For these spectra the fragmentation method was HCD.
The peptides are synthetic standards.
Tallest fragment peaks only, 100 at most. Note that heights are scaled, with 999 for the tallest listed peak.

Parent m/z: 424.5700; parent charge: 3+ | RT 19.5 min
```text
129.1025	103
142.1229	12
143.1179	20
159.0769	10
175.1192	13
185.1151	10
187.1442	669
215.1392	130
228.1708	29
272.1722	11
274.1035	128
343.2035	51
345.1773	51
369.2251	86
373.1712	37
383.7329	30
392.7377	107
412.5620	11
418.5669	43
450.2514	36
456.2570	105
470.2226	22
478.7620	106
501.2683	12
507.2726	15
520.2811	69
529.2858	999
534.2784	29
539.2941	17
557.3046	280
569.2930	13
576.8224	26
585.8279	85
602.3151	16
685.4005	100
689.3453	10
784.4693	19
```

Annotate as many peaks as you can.
159.08 -> int TG, 175.12 -> y1, 185.12 -> y3++, 187.14 -> a2, 215.14 -> b2, 228.17 -> int VK, 272.17 -> y2, 274.10 -> int TGD, 343.20 -> y6++, 369.23 -> y3, 373.17 -> int TGDV, 383.73 -> y7-H2O++, 392.74 -> y7++, 418.57 -> prec-H2O+++, 450.25 -> y8++, 456.26 -> y4, 470.22 -> b5-H2O, 478.76 -> y9++, 520.28 -> y10-H2O++, 529.29 -> y10++, 539.29 -> y5-H2O, 557.30 -> y5, 569.29 -> b6-H2O, 576.82 -> y11-H2O++, 585.83 -> y11++, 685.40 -> y6, 784.47 -> y7

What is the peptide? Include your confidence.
{"TLTGDVKTSPPR": "99%"}

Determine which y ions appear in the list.
y1, y2, y3, y4, y5, y6, y7, y8, y9, y10 and y11.

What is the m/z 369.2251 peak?
The signal at m/z 369.2251 is annotated y3: the last 3 residues (PPR), charge 1+.